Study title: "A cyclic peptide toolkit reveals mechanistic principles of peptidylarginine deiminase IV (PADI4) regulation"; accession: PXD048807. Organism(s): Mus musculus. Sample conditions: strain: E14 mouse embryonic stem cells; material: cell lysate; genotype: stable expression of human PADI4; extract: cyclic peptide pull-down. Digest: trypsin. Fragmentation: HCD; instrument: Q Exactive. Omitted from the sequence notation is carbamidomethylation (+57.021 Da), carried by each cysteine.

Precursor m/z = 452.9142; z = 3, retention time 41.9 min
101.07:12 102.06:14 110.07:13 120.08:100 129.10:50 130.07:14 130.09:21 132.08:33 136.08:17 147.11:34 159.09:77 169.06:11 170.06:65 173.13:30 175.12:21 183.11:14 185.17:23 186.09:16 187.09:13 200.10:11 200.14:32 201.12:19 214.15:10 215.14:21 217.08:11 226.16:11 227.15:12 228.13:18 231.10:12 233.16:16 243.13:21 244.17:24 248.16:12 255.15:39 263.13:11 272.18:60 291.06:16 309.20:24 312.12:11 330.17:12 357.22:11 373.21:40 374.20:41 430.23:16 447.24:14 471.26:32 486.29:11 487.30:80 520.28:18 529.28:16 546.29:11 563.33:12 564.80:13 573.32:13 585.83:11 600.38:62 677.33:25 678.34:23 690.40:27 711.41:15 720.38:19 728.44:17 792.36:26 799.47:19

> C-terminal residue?
Lysine (K).

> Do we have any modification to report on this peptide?
Modifications to report: none.

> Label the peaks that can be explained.
101.07 (imm(Q)) | 102.06 (imm(E)) | 129.10 (y1-H2O) | 130.09 (y1-NH3) | 147.11 (y1) | 159.09 (imm(W)) | 226.16 (y2-H2O) | 244.17 (y2) | 272.18 (a2) | 357.22 (internal LSR) | 447.24 (prec-NH3 3+) | 487.30 (y4) | 520.28 (y9-H2O 2+) | 529.28 (y9 2+) | 585.83 (y10 2+) | 600.38 (y5) | 711.41 (y6-NH3) | 728.44 (y6) | 799.47 (y7)

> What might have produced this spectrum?
WIEEAQLSRPK [confident, 99%]

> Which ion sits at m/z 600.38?
m/z 600.38 is assigned as y5, that is, the last 5 residues (LSRPK), charge 1+.

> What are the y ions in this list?
y1, y2, y4, y5, y6, y7, y9 and y10.

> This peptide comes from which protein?
Zinc finger protein ZIC 3 (Zic3, Q62521), residues 254 to 264.